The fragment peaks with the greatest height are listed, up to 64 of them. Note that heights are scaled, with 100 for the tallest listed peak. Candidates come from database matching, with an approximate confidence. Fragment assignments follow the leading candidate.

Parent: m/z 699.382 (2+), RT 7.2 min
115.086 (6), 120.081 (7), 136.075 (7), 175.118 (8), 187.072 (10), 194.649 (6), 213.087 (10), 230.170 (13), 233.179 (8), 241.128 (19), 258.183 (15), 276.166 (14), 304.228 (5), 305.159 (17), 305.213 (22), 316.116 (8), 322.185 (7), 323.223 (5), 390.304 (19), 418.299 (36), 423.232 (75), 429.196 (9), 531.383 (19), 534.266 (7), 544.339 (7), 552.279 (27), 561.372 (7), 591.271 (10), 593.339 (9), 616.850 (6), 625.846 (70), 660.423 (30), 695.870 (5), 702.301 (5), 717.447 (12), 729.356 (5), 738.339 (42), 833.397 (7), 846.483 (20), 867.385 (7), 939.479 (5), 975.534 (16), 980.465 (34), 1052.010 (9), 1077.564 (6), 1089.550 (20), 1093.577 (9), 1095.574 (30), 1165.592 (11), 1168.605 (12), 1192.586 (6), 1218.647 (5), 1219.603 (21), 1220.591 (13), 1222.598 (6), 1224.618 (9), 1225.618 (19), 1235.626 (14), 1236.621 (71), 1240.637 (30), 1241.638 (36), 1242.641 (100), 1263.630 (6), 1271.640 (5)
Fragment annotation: 322.185 [y2], 423.232 [y3], 552.279 [y4], 738.339 [y6], 867.385 [y7], 980.465 [y8], 418.299 [b1], 531.383 [b2], 660.423 [b3], 717.447 [b4], 846.483 [b5], 975.534 [b6], 616.850 [b8++], 305.159 [y2-NH3], 534.266 [y4-H2O], 390.304 [a1], 316.116 [int. EGE], 429.196 [int. LEGE], 120.081 [Imm-F], 305.213 [cleaved tag]
Leading candidate: [+304.2071]-LLEGEETRF
Conf.: secure
Close rivals: none found
Modified residues: a TMTpro tag on the N-terminus
Monoisotopic mass: 1396.7523 Da
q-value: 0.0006
Specificity: one end was not made by the enzyme
Order not shown by the fragments: none

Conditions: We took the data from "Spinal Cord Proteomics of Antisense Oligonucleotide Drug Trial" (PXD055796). Origin (species): Homo sapiens. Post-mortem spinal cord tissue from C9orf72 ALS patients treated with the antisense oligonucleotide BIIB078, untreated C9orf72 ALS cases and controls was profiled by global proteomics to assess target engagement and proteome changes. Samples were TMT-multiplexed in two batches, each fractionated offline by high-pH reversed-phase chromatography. Sample details: run type: fraction series; material: spinal cord tissue; extract: high-pH reversed-phase peptide fraction; fraction: 55. The enzyme used for digestion was trypsin. Fragment spectra were generated by HCD and measured on Orbitrap Astral.